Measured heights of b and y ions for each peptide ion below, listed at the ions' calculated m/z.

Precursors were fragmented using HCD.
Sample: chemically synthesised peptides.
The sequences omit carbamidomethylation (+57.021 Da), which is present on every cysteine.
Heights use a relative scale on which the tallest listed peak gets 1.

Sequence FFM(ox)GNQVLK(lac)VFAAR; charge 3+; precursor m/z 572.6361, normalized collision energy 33
175.119	0.40 y1
246.156	0.09 y2
317.193	0.28 y3
382.227	0.03 y6²⁺
464.262	0.84 y4
563.330	1.00 y5
763.446	0.71 y6
876.530	0.47 y7

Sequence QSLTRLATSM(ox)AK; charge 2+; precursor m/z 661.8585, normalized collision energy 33
147.113	1.00 y1
216.098	0.27 b2
218.150	0.13 y2
329.182	0.16 b3
365.185	0.18 y3
553.265	0.13 y5
624.302	0.61 y6
737.386	0.28 y7
893.487	0.35 y8

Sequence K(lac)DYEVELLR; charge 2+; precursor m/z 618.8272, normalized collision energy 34
175.119	0.33 y1
288.203	0.10 y2
316.150	0.41 b2
401.287	0.15 y3
479.214	0.21 b3
530.330	0.28 y4
608.256	0.05 b4
629.398	0.45 y5
707.325	0.01 b5
758.441	0.42 y6
921.504	1.00 y7
1036.531	0.74 y8

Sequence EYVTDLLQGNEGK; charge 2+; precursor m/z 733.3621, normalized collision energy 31
147.113	0.34 y1
204.134	0.20 y2
293.113	1.00 b2
333.177	0.09 y3
392.182	0.12 b3
447.220	0.20 y4
493.229	0.01 b4
504.241	0.65 y5
632.300	0.49 y6
721.340	0.01 b6
745.384	0.49 y7
858.468	0.27 y8
962.483	0.03 b8
973.495	0.28 y9
1074.543	0.64 y10
1173.611	0.18 y11
1319.611	0.02 b12
1336.674	0.01 y12

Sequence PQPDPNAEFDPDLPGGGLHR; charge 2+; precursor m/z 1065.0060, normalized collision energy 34
175.119	0.19 y1
226.119	0.29 b2
438.198	0.04 b4
693.379	0.33 y7
806.463	0.41 y8
846.410	0.05 y16²⁺
1018.543	1.00 y10
1133.570	0.10 y11
1280.638	0.08 y12
1409.681	0.08 y13
1480.718	0.07 y14
1691.814	0.12 y16

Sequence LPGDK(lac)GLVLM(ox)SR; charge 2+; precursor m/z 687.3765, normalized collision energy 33
175.119	0.29 y1
211.144	0.13 b2
262.151	0.04 y2
383.193	0.06 b4
409.186	0.05 y3
522.270	0.12 y4
583.309	0.03 b5
621.339	0.11 y5
630.834	1.00 y11²⁺
640.330	0.06 b6
734.423	0.05 y6
791.444	0.24 y7
991.560	0.12 y8
1106.587	0.03 y9
1163.609	0.30 y10
1260.662	0.06 y11

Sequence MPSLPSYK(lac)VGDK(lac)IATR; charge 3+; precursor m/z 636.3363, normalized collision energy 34
175.119	0.17 y1
229.101	0.02 b2
276.167	0.11 y2
316.133	0.05 b3
330.706	0.03 y5²⁺
347.204	0.28 y3
416.730	0.02 y7²⁺
429.217	0.10 b4
460.288	0.25 y4
466.264	0.09 y8²⁺
488.744	0.02 b8²⁺
526.269	0.02 b5
613.301	0.04 b6
660.404	0.27 y5
775.431	0.13 y6
776.365	0.08 b7
832.452	1.00 y7
931.521	0.49 y8
976.481	0.07 b8
1075.549	0.01 b9
1131.637	0.04 y9
1247.598	0.01 b11

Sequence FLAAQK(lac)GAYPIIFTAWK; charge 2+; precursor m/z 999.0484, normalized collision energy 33
147.113	0.30 y1
261.160	0.94 b2
332.197	0.82 b3
333.192	0.37 y2
403.234	0.31 b4
404.229	0.32 y3
505.277	0.48 y4
652.345	0.57 y5
731.409	0.11 b6
765.429	0.35 y6
975.566	0.87 y8
1138.630	0.34 y9
1209.667	0.17 y10
1266.688	1.00 y11
1466.804	0.35 y12

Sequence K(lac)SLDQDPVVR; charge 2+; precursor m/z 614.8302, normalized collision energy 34
175.119	0.17 y1
274.187	0.05 y2
288.155	0.23 b2
373.256	0.01 y3
401.239	0.13 b3
470.309	1.00 y4
516.266	0.07 b4
585.336	0.12 y5
644.325	0.01 b5
713.394	0.27 y6
759.352	0.03 b6
828.421	0.42 y7
941.505	0.50 y8
1028.537	0.52 y9

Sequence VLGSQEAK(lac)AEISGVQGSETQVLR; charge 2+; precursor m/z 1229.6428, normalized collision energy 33
175.119	0.28 y1
213.160	0.10 b2
288.203	0.13 y2
515.330	0.07 y4
616.378	0.19 y5
889.474	0.32 y8
1017.532	0.32 y9
1116.601	0.11 y10
1173.622	0.52 y11
1260.654	1.00 y12
1373.738	0.50 y13
1502.781	0.54 y14
1573.818	0.80 y15
1773.934	0.27 y16
1844.971	0.19 y17
1974.014	0.14 y18

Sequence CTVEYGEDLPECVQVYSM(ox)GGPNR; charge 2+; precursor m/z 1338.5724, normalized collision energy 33
175.119	0.75 y1
361.154	0.76 b3
500.258	1.00 y5
861.901	0.82 y15²⁺

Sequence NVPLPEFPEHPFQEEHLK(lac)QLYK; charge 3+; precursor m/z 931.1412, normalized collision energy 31
147.113	0.21 y1
214.119	0.41 b2
276.163	0.05 y4²⁺
310.176	0.12 y2
311.171	0.29 b3
423.260	0.16 y3
424.255	0.05 b4
501.293	0.01 y7²⁺
551.319	0.18 y4
565.814	0.02 y8²⁺
630.335	0.02 y9²⁺
751.435	0.08 y5
816.425	0.30 y12²⁺
864.519	0.14 y6
884.954	0.24 y13²⁺
998.002	0.41 y15²⁺
1001.578	0.09 y7
1020.994	0.03 b17²⁺
1023.515	0.08 b9
1071.536	0.30 y16²⁺
1136.058	0.14 y17²⁺
1160.573	0.04 b10
1184.584	0.86 y18²⁺
1185.082	1.00 b19²⁺
1241.126	0.02 y19²⁺
1241.624	0.15 b20²⁺
1257.626	0.05 b11
1259.663	0.01 y9
1289.652	0.21 y20²⁺
1387.722	0.01 y10
1631.843	0.19 y12
1768.902	0.01 y13
1897.944	0.01 y14

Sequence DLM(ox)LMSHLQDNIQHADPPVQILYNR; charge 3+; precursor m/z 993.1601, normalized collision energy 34
175.119	0.10 y1
229.118	0.09 b2
376.154	0.15 b3
489.238	0.04 b4
501.790	0.03 y8²⁺
550.317	0.07 y9²⁺
565.309	0.06 y4
711.878	0.03 y12²⁺
806.452	0.04 y6
939.927	0.07 b16²⁺
957.453	0.03 b8
1002.573	0.07 y8
1099.626	1.00 y9
1179.601	0.03 y20²⁺
1214.653	0.14 y10
1285.690	0.09 y11
1555.724	0.04 b13